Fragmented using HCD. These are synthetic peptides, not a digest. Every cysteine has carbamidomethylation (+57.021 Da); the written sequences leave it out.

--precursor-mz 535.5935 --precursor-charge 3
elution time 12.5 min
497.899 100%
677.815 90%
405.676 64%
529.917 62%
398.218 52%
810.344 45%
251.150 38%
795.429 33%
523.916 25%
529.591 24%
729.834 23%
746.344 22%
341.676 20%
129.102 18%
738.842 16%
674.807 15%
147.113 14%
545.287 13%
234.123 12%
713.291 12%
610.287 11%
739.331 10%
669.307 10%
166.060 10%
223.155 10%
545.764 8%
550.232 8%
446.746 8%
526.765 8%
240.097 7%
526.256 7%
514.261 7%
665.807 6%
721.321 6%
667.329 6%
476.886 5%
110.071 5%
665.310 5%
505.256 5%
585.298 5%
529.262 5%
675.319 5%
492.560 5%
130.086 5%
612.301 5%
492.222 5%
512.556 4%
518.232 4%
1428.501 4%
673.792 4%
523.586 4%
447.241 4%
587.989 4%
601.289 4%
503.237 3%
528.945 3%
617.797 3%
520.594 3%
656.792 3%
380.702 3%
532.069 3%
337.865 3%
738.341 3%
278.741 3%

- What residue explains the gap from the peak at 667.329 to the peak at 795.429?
  Delta = 128.100; match: lysine (K) (residue mass 128.095).

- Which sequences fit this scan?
  LHMREKPYNCEK (confidence 0.99)

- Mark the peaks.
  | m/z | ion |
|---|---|
| 147.113 | y1 +K |
| 550.232 | y4 +NCE |
| 713.291 | y5 +Y |
| 810.344 | y6 +P |
| 405.676 | y6^2+ |
| 612.301 | y9^2+ +REK |
| 677.815 | y10^2+ +M |
| 746.344 | y11^2+ +H |
| 497.899 | y11^3+ |
| 251.150 | b2 +LH |
| 667.329 | b5 +MRE |
| 795.429 | b6 +K |
| 398.218 | b6^2+ |
| 446.746 | b7^2+ +P |
| 585.298 | b9^2+ +YN |
| 665.310 | b10^2+ +C |
| 729.834 | b11^2+ +E |
| 129.102 | y1-H2O |
| 130.086 | y1-NH3 |
| 669.307 | y10-NH3^2+ |
| 721.321 | b11-NH3^2+ |
| 223.155 | a2 |
| 529.591 | precursor-H2O^3+ |
| 529.917 | precursor-NH3^3+ |
| 545.287 | int(MREK) |
| 110.071 | imm(H) |
| 665.807 | b10^2+ 13C |